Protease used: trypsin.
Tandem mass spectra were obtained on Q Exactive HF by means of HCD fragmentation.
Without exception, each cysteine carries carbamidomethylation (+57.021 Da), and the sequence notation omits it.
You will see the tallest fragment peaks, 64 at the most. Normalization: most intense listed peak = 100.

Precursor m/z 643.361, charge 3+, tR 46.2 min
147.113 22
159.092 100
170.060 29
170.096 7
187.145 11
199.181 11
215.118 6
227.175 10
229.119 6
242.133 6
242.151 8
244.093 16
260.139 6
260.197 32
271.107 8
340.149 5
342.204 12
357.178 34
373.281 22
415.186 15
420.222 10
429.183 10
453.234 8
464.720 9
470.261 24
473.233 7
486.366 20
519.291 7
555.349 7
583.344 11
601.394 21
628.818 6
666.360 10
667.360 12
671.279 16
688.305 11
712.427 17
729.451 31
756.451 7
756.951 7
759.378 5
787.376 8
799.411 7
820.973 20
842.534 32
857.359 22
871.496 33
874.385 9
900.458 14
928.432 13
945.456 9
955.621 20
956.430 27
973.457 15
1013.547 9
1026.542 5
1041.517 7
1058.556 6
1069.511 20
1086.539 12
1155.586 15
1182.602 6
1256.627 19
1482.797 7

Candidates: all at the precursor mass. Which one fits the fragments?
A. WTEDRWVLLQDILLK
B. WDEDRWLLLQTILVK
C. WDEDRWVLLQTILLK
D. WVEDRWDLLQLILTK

Choice A (WTEDRWVLLQDILLK). Matched b and y ions per candidate: 16 for A, 2 for B, 6 for C and 2 for D.

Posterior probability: 0.99
Assignments:
147.113 → y1
159.092 → immonium W
187.145 → y3^2+
199.181 → internal LL-28
227.175 → internal LL
229.119 → internal DI
242.151 → internal LQ
244.093 → internal QD
260.139 → a2
260.197 → y2
342.204 → internal DIL
357.178 → internal LQD
373.281 → y3
429.183 → b6-17^2+
470.261 → internal LLQD
486.366 → y4
601.394 → y5
671.279 → b5-17
688.305 → b5
712.427 → y6-17
729.451 → y6
756.451 → y12^2+
756.951 → y12^2+ M+1
820.973 → y13^2+
842.534 → y7
857.359 → b6-17
871.496 → y14^2+
874.385 → b6
945.456 → a7
955.621 → y8
956.430 → b7-17
973.457 → b7
1069.511 → b8-17
1086.539 → b8
1182.602 → b9-17